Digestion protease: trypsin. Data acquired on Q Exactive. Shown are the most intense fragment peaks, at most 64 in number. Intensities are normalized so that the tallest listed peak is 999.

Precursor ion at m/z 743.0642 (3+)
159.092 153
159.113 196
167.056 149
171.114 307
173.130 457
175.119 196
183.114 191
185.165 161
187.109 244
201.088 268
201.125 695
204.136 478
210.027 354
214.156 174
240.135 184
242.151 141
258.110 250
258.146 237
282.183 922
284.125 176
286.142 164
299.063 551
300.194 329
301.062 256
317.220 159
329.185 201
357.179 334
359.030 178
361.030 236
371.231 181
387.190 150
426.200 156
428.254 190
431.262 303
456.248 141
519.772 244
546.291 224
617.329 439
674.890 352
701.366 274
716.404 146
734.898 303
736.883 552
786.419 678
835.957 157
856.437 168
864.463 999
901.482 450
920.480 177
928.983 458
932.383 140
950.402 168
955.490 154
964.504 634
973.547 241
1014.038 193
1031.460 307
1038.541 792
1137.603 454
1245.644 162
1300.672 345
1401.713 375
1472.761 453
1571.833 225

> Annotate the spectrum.
* 204.136 = y2
* 317.220 = y3
* 159.113 = y3(2+)
* 431.262 = y4
* 546.291 = y5
* 617.329 = y6
* 716.404 = y7
* 901.482 = y9
* 1038.541 = y10
* 519.772 = y10(2+)
* 1137.603 = y11
* 1300.672 = y12
* 1401.713 = y13
* 701.366 = y13(2+)
* 1472.761 = y14
* 736.883 = y14(2+)
* 1571.833 = y15
* 786.419 = y15(2+)
* 835.957 = y16(2+)
* 864.463 = y17(2+)
* 928.983 = y18(2+)
* 964.504 = y19(2+)
* 1014.038 = y20(2+)
* 201.125 = b2
* 300.194 = b3
* 371.231 = b4
* 187.109 = y2-NH3
* 920.480 = y18-NH3(2+)
* 955.490 = y19-H2O(2+)
* 183.114 = b2-H2O
* 282.183 = b3-H2O
* 173.130 = a2
* 171.114 = int(VA)
* 201.088 = int(AE)
* 240.135 = int(SVA-H2O)
* 242.151 = int(AVA)
* 258.110 = int(AEG)
* 258.146 = int(SVA)
* 286.142 = int(EGV)
* 357.179 = int(VAEG)
* 387.190 = int(SVAE)

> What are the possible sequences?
{"LSVAEGVVATYVHNAVADNLGK": "99%"}

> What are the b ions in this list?
b2, b3 and b4.